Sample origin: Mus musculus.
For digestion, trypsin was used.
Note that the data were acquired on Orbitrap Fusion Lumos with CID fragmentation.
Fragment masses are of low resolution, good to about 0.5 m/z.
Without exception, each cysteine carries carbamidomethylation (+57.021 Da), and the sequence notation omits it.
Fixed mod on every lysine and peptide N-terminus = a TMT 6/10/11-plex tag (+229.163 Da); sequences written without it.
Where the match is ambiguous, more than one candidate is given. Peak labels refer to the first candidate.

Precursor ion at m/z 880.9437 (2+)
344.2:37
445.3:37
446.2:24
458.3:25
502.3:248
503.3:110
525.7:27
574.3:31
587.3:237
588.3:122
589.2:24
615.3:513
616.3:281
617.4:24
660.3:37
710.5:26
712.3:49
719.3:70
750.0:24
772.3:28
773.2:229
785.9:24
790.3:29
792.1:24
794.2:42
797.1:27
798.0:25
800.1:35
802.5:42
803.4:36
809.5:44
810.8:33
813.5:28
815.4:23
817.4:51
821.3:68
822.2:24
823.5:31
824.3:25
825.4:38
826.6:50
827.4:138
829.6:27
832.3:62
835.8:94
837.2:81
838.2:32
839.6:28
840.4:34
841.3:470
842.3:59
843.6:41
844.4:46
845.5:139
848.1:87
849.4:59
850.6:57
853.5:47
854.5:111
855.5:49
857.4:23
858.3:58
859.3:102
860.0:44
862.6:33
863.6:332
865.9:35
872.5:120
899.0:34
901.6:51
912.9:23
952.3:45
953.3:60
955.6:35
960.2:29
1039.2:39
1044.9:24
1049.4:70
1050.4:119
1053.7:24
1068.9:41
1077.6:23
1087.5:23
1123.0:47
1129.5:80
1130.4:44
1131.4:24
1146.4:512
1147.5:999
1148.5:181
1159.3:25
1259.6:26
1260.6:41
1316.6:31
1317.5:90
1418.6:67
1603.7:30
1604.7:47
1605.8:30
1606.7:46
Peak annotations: {"952.3": "y9", "1049.4": "y10 +P", "1146.4": "y11 +P", "1259.6": "y12 +L", "1316.6": "y13 +G", "344.2": "b1 +N", "445.3": "b2 +T", "502.3": "b3 +G", "615.3": "b4 +L", "712.3": "b5 +P", "809.5": "b6 +P", "1050.4": "b9 +PGS", "1129.5": "y11-NH3", "587.3": "a4", "503.3": "b3 iso1", "1130.4": "y11-NH3 iso1"}
Call: NTGLPPPGSSTSTCR
Confidence: firm
Molecular formula: C69[13C]4H122N21[15N]O26S
Theoretical neutral mass: 1759.8726 Da
Precursor error: +0.1 ppm
Matched intensity: 27%
Cleavages seen: 7 of 14
Protein match: Chromobox protein homolog 8 (Cbx8, Q9QXV1)
Taxon: Mus musculus
Measured neutral mass: 1759.873 Da
Order not fixed by the main ion series: P7-S9, S10-R15